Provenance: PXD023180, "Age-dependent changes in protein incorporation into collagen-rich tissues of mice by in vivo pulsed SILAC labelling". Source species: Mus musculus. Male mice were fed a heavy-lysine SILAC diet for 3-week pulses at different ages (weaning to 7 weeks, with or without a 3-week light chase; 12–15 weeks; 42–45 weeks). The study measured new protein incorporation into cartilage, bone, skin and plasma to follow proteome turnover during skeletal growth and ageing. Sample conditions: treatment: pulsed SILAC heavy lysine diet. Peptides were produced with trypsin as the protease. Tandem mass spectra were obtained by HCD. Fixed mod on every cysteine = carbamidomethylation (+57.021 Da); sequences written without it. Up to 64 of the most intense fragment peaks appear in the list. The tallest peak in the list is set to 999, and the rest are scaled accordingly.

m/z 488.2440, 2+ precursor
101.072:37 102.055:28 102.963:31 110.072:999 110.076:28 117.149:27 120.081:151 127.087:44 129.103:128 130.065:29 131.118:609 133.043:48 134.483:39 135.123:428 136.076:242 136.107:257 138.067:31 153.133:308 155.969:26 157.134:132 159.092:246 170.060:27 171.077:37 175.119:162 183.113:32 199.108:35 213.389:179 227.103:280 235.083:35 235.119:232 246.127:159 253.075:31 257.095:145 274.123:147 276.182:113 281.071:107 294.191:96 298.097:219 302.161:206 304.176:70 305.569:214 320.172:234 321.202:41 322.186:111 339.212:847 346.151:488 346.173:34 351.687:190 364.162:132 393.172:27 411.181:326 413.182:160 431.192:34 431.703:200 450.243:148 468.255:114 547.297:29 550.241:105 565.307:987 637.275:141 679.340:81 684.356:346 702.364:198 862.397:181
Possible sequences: {"LCHPEWK[+6.0201]": "very strong, 99%"}
Modified residues: a heavy SILAC label on K7
Formula: C38[13C]6H64N12O11S
Calculated mass: 974.4740 Da
Error: -0.5 ppm
Share of listed intensity explained: 71%
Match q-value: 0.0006
Taxon: Mus musculus
Measured neutral mass: 974.473 Da
Residues whose order the peaks leave open: none
Fragment annotation: 110.072: immonium H, 565.307: y4, 339.212: y2, 346.151: internal-HPE-H2O, 135.123: y1-H2O, 684.356: y5-H2O, 411.181: b3, 153.133: y1, 227.103: internal-PE, 136.107: y1-NH3, 159.092: immonium W, 235.119: internal-HP, 298.097: internal-CH, 431.703: y6 2+, 702.364: y5, 351.687: y5 2+, 862.397: y6, 413.182: internal-PEW, 246.127: a2, 450.243: y3-H2O, 274.123: b2, 637.275: b5, 364.162: internal-HPE, 468.255: y3, 322.186: y2-NH3, 550.241: internal-HPEW, 133.043: immonium C(cam), 321.202: y2-H2O, 199.108: internal-PE-CO, 547.297: y4-H2O, 102.055: immonium E, 393.172: b3-H2O